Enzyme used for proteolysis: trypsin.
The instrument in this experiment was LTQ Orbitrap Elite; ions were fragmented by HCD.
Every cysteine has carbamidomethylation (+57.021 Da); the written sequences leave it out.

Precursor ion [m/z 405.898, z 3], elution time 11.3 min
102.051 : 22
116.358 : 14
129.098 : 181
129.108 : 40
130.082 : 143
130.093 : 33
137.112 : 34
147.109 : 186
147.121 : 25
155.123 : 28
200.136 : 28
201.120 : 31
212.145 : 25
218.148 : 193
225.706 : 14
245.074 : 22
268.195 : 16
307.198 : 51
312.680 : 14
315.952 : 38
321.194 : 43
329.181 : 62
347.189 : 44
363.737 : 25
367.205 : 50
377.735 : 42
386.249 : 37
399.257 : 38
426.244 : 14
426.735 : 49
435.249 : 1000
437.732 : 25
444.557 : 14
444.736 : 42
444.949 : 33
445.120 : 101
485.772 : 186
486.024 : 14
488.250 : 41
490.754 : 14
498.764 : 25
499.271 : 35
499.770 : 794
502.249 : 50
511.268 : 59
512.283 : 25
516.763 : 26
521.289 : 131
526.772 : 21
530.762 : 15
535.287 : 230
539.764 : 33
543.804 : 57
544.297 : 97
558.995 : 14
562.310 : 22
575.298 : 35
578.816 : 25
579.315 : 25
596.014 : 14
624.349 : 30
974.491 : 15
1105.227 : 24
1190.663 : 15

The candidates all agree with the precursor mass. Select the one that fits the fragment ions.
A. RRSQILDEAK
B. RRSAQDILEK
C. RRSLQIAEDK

Answer: A

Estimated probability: 99%
Interpreted peaks:
immonium E	102.051
y(1)-H2O	129.098
y(1)	147.109
y(2)-H2O	200.136
y(2)-NH3	201.120
y(2)	218.148
internal-DE	245.074
b(5)-NH3++	312.680
b(5)++	321.194
y(3)-H2O	329.181
y(3)	347.189
b(6)++	377.735
b(7)-H2O++	426.244
b(7)-NH3++	426.735
b(7)++	435.249
b(8)++	499.770
b(4)-NH3	511.268
y(9)-H2O++	521.289
b(9)-NH3++	526.772
b(9)++	535.287
y(5)	575.298
b(5)-NH3	624.349